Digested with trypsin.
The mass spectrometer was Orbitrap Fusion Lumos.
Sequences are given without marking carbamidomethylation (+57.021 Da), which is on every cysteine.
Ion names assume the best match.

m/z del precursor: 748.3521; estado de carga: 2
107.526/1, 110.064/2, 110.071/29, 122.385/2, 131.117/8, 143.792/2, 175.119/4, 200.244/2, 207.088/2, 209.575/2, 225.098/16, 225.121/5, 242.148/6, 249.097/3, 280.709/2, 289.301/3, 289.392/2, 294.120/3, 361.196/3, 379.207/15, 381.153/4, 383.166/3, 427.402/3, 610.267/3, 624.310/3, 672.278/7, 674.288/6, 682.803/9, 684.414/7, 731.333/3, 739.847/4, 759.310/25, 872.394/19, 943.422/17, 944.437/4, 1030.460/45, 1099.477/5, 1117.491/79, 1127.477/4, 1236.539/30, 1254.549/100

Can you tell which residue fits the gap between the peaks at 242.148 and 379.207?
Gap of 137.059 observed, consistent with residue mass 137.059 for histidine (H).

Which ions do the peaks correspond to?
y1 at 175.119; y5 at 672.278; y6 at 759.310; y7 at 872.394; y8 at 943.422; y9 at 1030.460; y10 at 1117.491; y11 at 1254.549; b2 at 242.148; b3 at 379.207; b6 at 624.310; y10-H2O at 1099.477; y11-H2O at 1236.539; y12-H2O 2+ at 682.803; b2-NH3 at 225.121; b3-H2O at 361.196; precursor-NH3 2+ at 739.847; int HS-H2O at 207.088; int HS at 225.098; int HSSA at 383.166; H immonium at 110.071

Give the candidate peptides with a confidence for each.
IQHSSALSSCYSR (confidence 0.99)

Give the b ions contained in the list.
b2, b3 and b6.

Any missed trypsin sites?
No, none.

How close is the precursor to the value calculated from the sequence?
The expected m/z is 748.3515, making the error +0.7 ppm.